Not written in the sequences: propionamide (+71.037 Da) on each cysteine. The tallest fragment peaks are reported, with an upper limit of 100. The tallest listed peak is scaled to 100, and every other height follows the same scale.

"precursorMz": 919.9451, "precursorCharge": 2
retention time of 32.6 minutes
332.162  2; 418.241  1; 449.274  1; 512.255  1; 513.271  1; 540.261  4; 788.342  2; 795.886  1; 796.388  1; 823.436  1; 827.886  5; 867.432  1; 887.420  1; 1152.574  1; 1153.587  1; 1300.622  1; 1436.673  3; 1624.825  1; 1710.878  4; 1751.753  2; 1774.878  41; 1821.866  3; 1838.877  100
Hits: {"AIM[Oxidation]AHM[Oxidation]TVEEIYKDR": "fairly high"}
PTMs: oxidation on M3 and oxidation on M6 | Cleavages seen: 9 of 14 | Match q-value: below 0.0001 | Protein: Flotillin-1 (FLOT1, O75955) | Position in protein: 110-124 | Observed mass: 1837.876 Da
Fragment matches:
332.162	b3
418.241	y3
540.261	b5
788.342	b7
795.886	y13-CH4SO++
796.388	y13-CH4SO++ M+1
823.436	y6
827.886	y13++
887.420	b8
1152.574	y9
1153.587	y9 M+1
1436.673	y11
1838.877	p

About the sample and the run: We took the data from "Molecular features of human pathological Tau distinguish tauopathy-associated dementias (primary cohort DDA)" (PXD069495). The sample material stems from Homo sapiens. Recorded for this sample: material: cerebral cortex; clinical group: chronic traumatic encephalopathy; extract: sarkosyl-insoluble fraction. The sample was digested using trypsin. Run on timsTOF Pro.